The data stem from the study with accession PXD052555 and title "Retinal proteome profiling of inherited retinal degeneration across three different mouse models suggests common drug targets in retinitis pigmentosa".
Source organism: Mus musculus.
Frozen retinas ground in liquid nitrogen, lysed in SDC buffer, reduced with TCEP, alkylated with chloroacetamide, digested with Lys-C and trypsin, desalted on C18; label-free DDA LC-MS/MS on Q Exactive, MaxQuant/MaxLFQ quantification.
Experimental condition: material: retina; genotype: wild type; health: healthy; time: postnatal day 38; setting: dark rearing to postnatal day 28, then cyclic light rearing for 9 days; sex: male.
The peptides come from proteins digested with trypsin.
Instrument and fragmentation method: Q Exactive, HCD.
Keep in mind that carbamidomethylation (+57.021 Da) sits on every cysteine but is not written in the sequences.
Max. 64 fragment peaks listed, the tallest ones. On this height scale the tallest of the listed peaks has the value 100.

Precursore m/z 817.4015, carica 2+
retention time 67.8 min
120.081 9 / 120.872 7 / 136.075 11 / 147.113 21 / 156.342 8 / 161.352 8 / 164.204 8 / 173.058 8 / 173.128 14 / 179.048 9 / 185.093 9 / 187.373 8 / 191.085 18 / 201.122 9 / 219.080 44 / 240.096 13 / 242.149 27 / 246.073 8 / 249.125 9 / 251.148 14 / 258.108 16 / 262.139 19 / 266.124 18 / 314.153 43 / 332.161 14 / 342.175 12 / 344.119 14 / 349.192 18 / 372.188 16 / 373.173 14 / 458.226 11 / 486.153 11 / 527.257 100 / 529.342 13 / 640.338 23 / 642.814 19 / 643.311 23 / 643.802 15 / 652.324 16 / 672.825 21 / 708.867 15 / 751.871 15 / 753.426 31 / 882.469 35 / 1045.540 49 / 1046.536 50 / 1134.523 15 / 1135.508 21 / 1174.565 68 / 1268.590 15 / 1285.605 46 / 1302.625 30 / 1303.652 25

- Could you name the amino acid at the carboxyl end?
  That is lysine (K).

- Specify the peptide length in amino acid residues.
  The peptide has 13 residues.

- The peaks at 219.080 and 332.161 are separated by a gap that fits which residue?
  They sit 113.081 apart, and that matches leucine or isoleucine (L/I) (residue mass 113.084).

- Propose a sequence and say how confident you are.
  1. MSIQEYELIHQDK, very strong

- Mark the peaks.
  [(147.113, "y1"), (262.139, "y2"), (527.257, "y4"), (640.338, "y5"), (753.426, "y6"), (882.469, "y7"), (1045.540, "y8"), (1174.565, "y9"), (1302.625, "y10"), (751.871, "y12(2+)"), (219.080, "b2"), (332.161, "b3"), (372.188, "y3-H2O"), (373.173, "y3-NH3"), (1285.605, "y10-NH3"), (642.814, "y10-H2O(2+)"), (643.311, "y10-NH3(2+)"), (314.153, "b3-H2O"), (191.085, "a2"), (173.128, "int(SI-CO)"), (201.122, "int(SI)"), (240.096, "int(QE-H2O)"), (242.149, "int(IQ)"), (251.148, "int(IH)"), (258.108, "int(QE)"), (266.124, "int(HQ)"), (458.226, "int(SIQE)"), (136.075, "immonium Y"), (1046.536, "y8+i")]